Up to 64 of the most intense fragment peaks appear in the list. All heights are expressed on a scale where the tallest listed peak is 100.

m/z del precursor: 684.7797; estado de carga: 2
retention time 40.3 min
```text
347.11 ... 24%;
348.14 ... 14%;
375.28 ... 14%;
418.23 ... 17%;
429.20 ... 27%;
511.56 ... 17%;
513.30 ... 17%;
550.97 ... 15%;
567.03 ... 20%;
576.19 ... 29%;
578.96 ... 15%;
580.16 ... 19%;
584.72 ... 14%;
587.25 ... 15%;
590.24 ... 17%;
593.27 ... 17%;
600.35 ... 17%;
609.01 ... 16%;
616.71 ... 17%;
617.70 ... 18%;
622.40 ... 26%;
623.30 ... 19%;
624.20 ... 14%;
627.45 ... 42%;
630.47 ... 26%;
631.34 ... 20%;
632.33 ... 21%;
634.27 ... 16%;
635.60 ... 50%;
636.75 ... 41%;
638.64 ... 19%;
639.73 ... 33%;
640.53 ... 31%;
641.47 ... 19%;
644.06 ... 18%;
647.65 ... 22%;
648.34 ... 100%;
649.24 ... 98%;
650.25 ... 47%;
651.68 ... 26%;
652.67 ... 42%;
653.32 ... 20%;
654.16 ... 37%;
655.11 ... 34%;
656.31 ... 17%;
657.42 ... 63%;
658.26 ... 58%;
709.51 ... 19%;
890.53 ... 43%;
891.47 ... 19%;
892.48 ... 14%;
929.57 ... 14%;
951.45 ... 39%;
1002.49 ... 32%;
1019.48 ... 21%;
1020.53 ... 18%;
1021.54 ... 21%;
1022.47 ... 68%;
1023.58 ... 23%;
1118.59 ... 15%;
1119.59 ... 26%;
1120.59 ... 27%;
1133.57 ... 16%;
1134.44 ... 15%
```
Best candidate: M[+15.9949]AQAY[+79.9663]DFALDK
Chance of being right: 98%
Formula: C57H86N13O22PS; Explained intensity: 13%
Fragment matches:
375.28 → y3
593.27 → y5
951.45 → y7
1022.47 → y8
347.11 → b3
418.23 → b4
429.20 → y4-17
1023.58 → y8 M+1

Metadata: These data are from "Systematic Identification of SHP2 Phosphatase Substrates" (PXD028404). The sample analysed here came from Homo sapiens. Experimental condition: strain: HEK293 SHP2 knockout; material: cells; genotype: wild-type SHP2; treatment: EGF; extract: global, PT66 phosphotyrosine antibody and PolyMAC enrichment. Digested with trypsin. Instrument = LTQ Orbitrap Velos; fragmentation = CID. The fragment scans are low resolution (about ±0.5 m/z).